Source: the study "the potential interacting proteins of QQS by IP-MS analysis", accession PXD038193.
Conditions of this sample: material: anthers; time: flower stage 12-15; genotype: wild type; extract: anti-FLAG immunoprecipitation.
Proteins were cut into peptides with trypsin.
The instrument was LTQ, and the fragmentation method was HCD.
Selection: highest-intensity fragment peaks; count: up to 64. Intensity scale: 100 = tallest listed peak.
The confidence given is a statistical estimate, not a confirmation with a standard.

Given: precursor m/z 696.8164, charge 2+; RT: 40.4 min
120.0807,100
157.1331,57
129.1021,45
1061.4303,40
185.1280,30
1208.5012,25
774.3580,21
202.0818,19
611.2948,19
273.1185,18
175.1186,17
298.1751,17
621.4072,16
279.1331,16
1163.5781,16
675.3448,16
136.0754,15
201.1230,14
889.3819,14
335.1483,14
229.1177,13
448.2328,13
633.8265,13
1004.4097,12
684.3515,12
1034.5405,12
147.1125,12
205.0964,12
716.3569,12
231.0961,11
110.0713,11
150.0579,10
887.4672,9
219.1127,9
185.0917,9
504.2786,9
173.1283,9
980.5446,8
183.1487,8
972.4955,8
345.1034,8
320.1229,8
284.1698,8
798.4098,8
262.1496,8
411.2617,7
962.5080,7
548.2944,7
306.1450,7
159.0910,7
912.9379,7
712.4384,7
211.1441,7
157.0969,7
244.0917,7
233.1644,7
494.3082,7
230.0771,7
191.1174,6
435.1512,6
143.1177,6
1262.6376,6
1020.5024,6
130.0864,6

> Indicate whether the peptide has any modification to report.
Yes, the peptide carries carbamidomethylation on C10.

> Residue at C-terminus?
Arginine, R.

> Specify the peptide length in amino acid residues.
Peptide length = 11 residues.

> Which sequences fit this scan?
1) ALFGDDYYIC[+57.0215]R, probability 99%

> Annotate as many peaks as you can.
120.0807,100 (imm. F)
157.1331,57 (a2)
129.1021,45 (n/a)
1061.4303,40 (y8)
185.1280,30 (b2)
1208.5012,25 (y9)
774.3580,21 (y5)
202.0818,19 (n/a)
611.2948,19 (y4)
273.1185,18 (n/a)
175.1186,17 (y1)
298.1751,17 (n/a)
621.4072,16 (n/a)
279.1331,16 (n/a)
1163.5781,16 (n/a)
675.3448,16 (n/a)
136.0754,15 (imm. Y)
201.1230,14 (n/a)
889.3819,14 (y6)
335.1483,14 (y2)
229.1177,13 (n/a)
448.2328,13 (y3)
633.8265,13 (n/a)
1004.4097,12 (y7)
684.3515,12 (n/a)
1034.5405,12 (n/a)
147.1125,12 (n/a)
205.0964,12 (int FG)
716.3569,12 (n/a)
231.0961,11 (n/a)
110.0713,11 (n/a)
150.0579,10 (n/a)
887.4672,9 (n/a)
219.1127,9 (n/a)
185.0917,9 (n/a)
504.2786,9 (n/a)
173.1283,9 (n/a)
980.5446,8 (n/a)
183.1487,8 (n/a)
972.4955,8 (n/a)
345.1034,8 (n/a)
320.1229,8 (int FGD)
284.1698,8 (n/a)
798.4098,8 (n/a)
262.1496,8 (n/a)
411.2617,7 (n/a)
962.5080,7 (n/a)
548.2944,7 (n/a)
306.1450,7 (n/a)
159.0910,7 (n/a)
912.9379,7 (n/a)
712.4384,7 (n/a)
211.1441,7 (n/a)
157.0969,7 (n/a)
244.0917,7 (n/a)
233.1644,7 (n/a)
494.3082,7 (n/a)
230.0771,7 (n/a)
191.1174,6 (n/a)
435.1512,6 (int FGDD)
143.1177,6 (n/a)
1262.6376,6 (n/a)
1020.5024,6 (n/a)
130.0864,6 (n/a)

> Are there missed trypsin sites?
Missed cleavages: none.

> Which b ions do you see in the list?
b2.

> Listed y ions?
y1, y2, y3, y4, y5, y6, y7, y8 and y9.

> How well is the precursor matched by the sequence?
The calculated value is m/z 696.8163, and the resulting error is +0.2 ppm.